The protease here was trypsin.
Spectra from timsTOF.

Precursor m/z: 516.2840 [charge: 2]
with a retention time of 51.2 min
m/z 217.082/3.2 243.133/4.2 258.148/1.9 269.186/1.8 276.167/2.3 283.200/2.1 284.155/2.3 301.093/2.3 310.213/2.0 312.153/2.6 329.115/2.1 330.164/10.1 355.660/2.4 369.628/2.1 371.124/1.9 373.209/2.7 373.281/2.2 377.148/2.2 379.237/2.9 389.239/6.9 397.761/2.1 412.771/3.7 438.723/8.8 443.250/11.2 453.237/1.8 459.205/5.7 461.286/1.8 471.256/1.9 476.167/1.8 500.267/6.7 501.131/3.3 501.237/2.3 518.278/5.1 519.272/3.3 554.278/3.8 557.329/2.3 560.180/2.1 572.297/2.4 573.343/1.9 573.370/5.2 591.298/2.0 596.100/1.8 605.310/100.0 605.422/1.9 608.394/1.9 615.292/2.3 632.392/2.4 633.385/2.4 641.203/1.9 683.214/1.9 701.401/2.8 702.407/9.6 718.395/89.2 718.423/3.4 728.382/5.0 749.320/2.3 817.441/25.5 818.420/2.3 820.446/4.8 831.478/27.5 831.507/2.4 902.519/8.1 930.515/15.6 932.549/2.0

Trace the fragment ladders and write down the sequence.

Precursor record: m/z 516.2840 | charge 2+ | neutral mass 1030.553 Da.

The y ions, taken from the C-terminus, build up from water plus a proton (19.018):
y(n) 389.239: +370.221 = residues left unassigned
y(n) 518.278: +129.039 = E
y(n) 605.310: +87.032 = S
y(n) 718.395: +113.085 = L/I
y(n) 831.478: +113.083 = L/I
y(n) 902.519: +71.041 = A
Intact peptide (MH+) less the final y ion: 129.04 = E

Combined: EALLSE<370.221>. These steps give only the mass of each gap. L = Leu or Ile.

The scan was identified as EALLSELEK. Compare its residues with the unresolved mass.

The gap of 370.221 is LEK, calculated 370.222.
The peptide's calculated mass is 1030.555 Da.

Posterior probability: 99%
Explained peaks: y3 at 389.239 | y4 at 518.278 | y5 at 605.310 | y6 at 718.395 | y7 at 831.478 | y8 at 902.519 | y2-H2O at 258.148 | y4-H2O at 500.267 | y8-NH3²⁺ at 443.250 | int SE at 217.082 | int EL at 243.133 | int LSE-H2O at 312.153 | int LSE at 330.164 | int SELE at 459.205
Another precursor seems to contribute: VLDELTLAR, charge 2, m/z 515.30; its peaks: y5 at 573.370 | y6 at 702.407 | y7 at 817.441 | y8 at 930.515